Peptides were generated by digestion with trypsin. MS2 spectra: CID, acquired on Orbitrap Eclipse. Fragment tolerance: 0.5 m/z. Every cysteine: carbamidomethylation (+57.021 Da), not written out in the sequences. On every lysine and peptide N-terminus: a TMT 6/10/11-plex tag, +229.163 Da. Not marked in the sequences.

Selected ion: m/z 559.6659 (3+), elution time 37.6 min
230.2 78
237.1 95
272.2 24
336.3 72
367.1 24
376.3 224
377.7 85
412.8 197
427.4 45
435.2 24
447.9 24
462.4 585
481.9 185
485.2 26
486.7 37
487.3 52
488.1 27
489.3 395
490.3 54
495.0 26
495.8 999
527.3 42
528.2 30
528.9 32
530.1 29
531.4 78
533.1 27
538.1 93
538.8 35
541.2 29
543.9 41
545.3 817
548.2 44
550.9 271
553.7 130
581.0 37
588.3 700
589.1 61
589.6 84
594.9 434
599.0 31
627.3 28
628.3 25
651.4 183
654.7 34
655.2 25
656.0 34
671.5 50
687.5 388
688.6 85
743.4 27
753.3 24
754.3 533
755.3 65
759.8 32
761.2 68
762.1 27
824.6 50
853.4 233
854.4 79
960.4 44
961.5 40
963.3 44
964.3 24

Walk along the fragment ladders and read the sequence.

The precursor at m/z 559.6659, charge 3+, has a neutral mass of 1675.976 Da.

y ladder, read from the C-terminal end, beginning with water plus a proton (19.018):
y1 376.3: +357.3 = K(+229.16)
y2 489.3: +113.0 = L/I
y3 588.3: +99.0 = V
y4 687.5: +99.2 = V
y5 824.6: +137.1 = H
The gap from the last y ion to the whole peptide (MH+) is 852.4, which corresponds to a gap, left open

b ladder, read from the N-terminal end, beginning with a proton (1.007):
b1 367.1: +366.1 = H with the terminal +229.16
b ion 754.3: +387.2 = a gap, left open
b ion 853.4: +99.1 = V

Sequence with mass gaps: H[387.2]VHVVLK. L = Leu or Ile.

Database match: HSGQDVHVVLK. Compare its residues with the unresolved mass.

SGQD weighs 387.139, for the gap of 387.2.
The peptide's calculated mass is 1675.978 Da.

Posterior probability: 99%
Explained peaks:
- 376.3: y1
- 489.3: y2
- 588.3: y3
- 687.5: y4
- 824.6: y5
- 412.8: y5^2
- 462.4: y6^2
- 656.0: y10^2
- 367.1: b1
- 754.3: b5
- 377.7: b5^2
- 853.4: b6
- 427.4: b6^2
- 495.8: b7^2
- 545.3: b8^2
- 594.9: b9^2
- 651.4: b10^2
- 553.7: parent-H2O^3
- 490.3: y2 M+1
- 589.1: y3 M+1
- 688.6: y4 M+1
- 755.3: b5 M+1
- 854.4: b6 M+1